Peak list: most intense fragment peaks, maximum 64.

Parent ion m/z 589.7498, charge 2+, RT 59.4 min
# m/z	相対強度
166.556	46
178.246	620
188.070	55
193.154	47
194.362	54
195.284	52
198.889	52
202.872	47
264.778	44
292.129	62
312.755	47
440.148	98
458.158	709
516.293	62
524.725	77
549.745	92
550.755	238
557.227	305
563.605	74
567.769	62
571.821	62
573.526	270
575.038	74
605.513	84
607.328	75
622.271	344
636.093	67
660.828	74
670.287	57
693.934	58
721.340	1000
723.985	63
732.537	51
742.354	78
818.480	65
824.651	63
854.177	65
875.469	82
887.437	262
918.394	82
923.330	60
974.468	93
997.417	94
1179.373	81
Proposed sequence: YSEEIVEM(ox)Y
Match probability: 90%
Calculated mass: 1177.4849 Da | Mass error: +0.1 ppm | Share of listed intensity explained: 41% | Bond coverage: 3 of 8 | Source protein: Myosin-9 (MYH9, P35579) | Organism: Homo sapiens | Residues whose order the peaks leave open: Y1-I5, E7-M8
Peak labels: 458.158 -> y3, 557.227 -> y4, 622.271 -> b5, 721.340 -> b6, 997.417 -> b8, 440.148 -> y3-H2O

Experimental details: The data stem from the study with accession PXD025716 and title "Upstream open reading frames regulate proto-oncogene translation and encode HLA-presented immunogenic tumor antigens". Species: Homo sapiens. Sample conditions: material: CD34-enriched hematopoietic progenitor cells from mobilized blood; clinical group: benign (no hematological malignancy); extract: HLA class I peptides (W6/32 immunoaffinity); method: nano-LC-MS/MS, Orbitrap Fusion Lumos, CID, positive. The peptides under study were measured in the absence of a protease digestion step. Peptide fragmentation: CID.